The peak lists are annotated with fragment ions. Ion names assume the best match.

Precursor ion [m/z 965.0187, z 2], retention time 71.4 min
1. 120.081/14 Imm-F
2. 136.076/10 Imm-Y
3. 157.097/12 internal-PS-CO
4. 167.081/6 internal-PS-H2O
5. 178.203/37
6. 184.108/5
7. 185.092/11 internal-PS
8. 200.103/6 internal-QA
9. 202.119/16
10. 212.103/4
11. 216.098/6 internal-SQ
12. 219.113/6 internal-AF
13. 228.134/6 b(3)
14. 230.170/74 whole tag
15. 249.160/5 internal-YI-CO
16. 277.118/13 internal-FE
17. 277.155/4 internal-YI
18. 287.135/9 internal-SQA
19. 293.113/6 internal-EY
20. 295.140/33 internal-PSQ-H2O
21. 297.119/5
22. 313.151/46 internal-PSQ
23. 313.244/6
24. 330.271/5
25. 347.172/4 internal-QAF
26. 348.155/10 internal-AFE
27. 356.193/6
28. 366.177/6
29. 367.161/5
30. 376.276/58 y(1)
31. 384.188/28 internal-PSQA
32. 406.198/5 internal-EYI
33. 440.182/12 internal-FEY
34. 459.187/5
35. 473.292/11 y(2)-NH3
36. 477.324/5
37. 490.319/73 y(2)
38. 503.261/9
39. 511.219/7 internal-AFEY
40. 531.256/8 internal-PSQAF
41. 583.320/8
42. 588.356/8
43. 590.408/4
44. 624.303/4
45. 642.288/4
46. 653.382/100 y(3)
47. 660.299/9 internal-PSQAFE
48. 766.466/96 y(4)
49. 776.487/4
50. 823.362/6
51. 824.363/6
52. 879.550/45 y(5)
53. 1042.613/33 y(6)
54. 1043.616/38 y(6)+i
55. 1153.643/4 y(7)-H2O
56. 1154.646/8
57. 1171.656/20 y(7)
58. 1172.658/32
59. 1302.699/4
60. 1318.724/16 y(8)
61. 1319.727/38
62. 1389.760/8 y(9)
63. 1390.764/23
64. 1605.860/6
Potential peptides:
1) GGLPSQAFEYILYNK[TMT6plex] | 99%
Modifications: a TMT 6/10/11-plex tag on K15
Molecular formula: C88[13C]4H138N19[15N]O25
Calculated monoisotopic mass: 1928.0247 Da
Mass error: -0.9 ppm
Share of listed intensity explained: 76%
Bonds covered: 10 of 14
Organism: Mus musculus
Precursor neutral mass: 1928.023 Da
Order not shown by the fragments: G1-L3, P4-Q6

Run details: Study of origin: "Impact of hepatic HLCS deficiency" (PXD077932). Organism: Mus musculus. The sample: run type: fraction series; material: liver; genotype: Hlcs floxed; time: 24 h fasted; tmt mix: eGFP-injected control and iCre-injected Hlcs liver knockout; fraction: 7. enzyme=trypsin. How were the spectra acquired? On Orbitrap Fusion Lumos, using HCD.